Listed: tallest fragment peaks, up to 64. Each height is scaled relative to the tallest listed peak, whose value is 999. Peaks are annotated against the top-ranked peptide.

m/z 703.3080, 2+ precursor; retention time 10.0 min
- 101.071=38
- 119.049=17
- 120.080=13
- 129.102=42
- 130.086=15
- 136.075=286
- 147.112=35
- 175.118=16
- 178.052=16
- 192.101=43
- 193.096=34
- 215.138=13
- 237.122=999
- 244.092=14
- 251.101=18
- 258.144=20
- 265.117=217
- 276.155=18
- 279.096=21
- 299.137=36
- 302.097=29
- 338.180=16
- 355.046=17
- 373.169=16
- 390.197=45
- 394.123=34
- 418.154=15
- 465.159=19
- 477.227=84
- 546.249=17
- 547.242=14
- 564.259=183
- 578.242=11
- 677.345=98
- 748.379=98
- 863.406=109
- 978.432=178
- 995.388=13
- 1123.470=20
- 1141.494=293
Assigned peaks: 147.112: y(1) +K, 276.155: y(2) +E, 390.197: y(3) +N, 477.227: y(4) +S, 564.259: y(5) +S, 677.345: y(6) +L, 748.379: y(7) +A, 863.406: y(8) +D, 978.432: y(9) +D, 1141.494: y(10) +Y, 265.117: b(2) +TY, 129.102: y(1)-H2O, 130.086: y(1)-NH3, 258.144: y(2)-H2O, 373.169: y(3)-NH3, 546.249: y(5)-H2O, 237.122: a(2), 244.092: internal NE, 251.101: internal YD-CO, 279.096: internal YD, 302.097: internal DDA, 394.123: internal YDD, 418.154: internal SSNE, 465.159: internal YDDA, 136.075: imm. Y
Top candidate: TYYDDALSSNEK [confident, 99%]
Mods: none | Share of listed intensity explained: 90% | Bonds covered: 10 of 11 | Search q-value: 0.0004 | Observed mass: 1404.601 Da | Order not fixed by the main ion series: T1-Y2

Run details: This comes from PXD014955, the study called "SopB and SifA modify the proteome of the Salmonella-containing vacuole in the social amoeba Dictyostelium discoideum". The study's record names Dictyostelium discoideum and Salmonella enterica subsp. enterica serovar Typhimurium str. 14028S. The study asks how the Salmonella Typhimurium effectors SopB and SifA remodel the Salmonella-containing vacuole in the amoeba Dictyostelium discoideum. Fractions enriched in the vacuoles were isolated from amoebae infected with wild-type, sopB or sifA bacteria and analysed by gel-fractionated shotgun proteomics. The sample: fraction: gel slice 3. Digested with trypsin. MS/MS on Q Exactive, fragmentation by HCD.